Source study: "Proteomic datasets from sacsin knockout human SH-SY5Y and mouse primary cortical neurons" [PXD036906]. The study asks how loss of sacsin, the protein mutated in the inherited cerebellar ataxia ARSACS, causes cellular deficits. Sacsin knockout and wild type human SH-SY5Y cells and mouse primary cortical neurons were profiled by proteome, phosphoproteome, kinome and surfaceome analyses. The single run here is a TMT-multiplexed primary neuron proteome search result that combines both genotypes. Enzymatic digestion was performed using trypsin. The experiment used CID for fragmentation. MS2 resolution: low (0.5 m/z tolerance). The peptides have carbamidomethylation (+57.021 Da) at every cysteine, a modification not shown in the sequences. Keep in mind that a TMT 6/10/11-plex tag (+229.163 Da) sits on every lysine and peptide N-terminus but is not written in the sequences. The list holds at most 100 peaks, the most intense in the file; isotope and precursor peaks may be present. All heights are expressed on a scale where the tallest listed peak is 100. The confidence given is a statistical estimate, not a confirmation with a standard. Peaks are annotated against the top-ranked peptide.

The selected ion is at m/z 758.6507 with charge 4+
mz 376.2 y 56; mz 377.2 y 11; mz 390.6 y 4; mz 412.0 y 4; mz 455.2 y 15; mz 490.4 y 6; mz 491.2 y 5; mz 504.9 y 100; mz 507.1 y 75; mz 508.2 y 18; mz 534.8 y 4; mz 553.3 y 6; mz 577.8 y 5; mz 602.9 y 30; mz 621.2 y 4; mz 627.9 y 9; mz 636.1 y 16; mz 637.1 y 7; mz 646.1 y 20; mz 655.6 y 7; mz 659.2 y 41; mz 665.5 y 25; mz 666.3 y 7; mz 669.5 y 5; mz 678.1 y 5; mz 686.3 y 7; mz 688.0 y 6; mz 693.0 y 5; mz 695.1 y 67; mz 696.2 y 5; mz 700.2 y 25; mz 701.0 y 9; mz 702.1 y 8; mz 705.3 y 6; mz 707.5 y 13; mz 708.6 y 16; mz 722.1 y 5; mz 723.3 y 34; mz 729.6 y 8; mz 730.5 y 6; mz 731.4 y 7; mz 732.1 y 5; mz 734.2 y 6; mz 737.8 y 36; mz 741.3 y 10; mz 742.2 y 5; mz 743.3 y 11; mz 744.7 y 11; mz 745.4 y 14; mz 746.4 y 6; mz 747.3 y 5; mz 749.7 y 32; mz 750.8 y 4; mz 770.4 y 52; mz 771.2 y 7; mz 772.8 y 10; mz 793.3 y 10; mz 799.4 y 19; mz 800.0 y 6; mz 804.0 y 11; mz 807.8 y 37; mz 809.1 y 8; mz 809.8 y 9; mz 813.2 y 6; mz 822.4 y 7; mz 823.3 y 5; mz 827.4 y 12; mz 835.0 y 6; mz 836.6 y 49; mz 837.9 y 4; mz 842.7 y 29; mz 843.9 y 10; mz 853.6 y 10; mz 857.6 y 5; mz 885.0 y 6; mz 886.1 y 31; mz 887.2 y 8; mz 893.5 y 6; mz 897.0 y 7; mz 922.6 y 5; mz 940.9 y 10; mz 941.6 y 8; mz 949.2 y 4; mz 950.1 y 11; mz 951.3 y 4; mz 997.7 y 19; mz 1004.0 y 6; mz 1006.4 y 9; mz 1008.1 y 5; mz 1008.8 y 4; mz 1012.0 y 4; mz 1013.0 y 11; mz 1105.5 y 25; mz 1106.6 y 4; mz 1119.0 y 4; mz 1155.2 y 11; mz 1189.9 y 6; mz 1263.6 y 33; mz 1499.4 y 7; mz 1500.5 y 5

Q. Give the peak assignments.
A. y(1) (376.2), y(2) (507.1), y(3) (636.1), y(4) (723.3), b(6)(2+) (455.2), b(7)(2+) (504.9), b(8)(2+) (553.3), b(9)(2+) (602.9), b(10)(2+) (659.2), b(11)(2+) (695.1), b(13)(2+) (827.4), b(15)(2+) (940.9), b(16)(2+) (997.7), b(19)(2+) (1155.2), b(21)(2+) (1263.6), y(4)-18 (705.3), b(12)-98(2+) (729.6), b(8) or b(18)(2+) (1105.5), y(1) 13C (377.2), y(2) 13C (508.2), y(3) 13C (637.1)

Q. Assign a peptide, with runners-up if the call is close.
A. SHLVNEVPVLAS[Phospho]PDLLSEVSEMK (fairly confident, 95%)

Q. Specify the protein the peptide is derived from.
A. Ankyrin-2 (Ank2, Q8C8R3), residues 1456 to 1478.

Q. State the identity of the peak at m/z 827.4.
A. The peak at m/z 827.4 is assigned to b(13)(2+), which represents the first 13 residues (SHLVNEVPVLASP), charge 2+.

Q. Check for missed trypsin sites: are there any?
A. No missed cleavages.